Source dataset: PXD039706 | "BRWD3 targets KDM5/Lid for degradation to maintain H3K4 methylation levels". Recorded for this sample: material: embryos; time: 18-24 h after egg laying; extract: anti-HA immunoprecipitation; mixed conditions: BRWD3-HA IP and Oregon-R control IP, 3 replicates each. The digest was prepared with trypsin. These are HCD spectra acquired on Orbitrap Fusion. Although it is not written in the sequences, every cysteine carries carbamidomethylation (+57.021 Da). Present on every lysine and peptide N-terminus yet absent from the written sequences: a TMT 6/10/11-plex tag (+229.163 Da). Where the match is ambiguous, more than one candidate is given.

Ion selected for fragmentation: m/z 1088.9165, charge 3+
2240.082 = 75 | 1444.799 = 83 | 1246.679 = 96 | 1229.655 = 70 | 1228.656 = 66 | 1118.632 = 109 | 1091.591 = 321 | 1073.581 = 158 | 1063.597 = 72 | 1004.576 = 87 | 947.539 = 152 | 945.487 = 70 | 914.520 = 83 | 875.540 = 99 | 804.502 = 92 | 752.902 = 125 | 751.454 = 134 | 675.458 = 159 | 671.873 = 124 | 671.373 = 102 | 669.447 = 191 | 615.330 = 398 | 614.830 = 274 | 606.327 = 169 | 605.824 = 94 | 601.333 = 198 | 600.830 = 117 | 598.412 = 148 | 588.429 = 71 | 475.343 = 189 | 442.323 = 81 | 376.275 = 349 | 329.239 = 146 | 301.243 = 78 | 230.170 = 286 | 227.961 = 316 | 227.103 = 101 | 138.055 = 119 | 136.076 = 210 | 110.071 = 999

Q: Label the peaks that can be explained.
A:
376.275 → y1+ +K
475.343 → y2+ +V
588.429 → y3+ +I
675.458 → y4+ +S
804.502 → y5+ +E
875.540 → y6+ +A
1118.632 → y8+ +NE
1246.679 → y9+ +Q
329.239 → b1+ +V
442.323 → b2+ +I
598.412 → b4+ +GV
669.447 → b5+ +A
947.539 → b7+ +YD
1091.591 → b9+ +GS
1228.656 → b10+ +H
614.830 → b10++
671.373 → b11++ +I
752.902 → b12++ +Y
1229.655 → y9-NH3+
615.330 → y9-NH3++
671.873 → y10-NH3++
1073.581 → b9-H2O+
605.824 → b10-H2O++
301.243 → a1+
1063.597 → a9+
110.071 → Imm-H
136.076 → Imm-Y
230.170 → whole tag

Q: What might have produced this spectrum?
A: VIGVAYDGSHIYWTNIQNEAESIVK 0.99

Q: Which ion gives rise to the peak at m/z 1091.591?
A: It is b9+ at m/z 1091.591: the first 9 residues (VIGVAYDGS), charge 1+.

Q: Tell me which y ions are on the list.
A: y1, y2, y3, y4, y5, y6, y8 and y9.

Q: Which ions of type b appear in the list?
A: b1, b2, b4, b5, b7, b9, b10, b11 and b12.

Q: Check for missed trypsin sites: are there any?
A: No site was missed.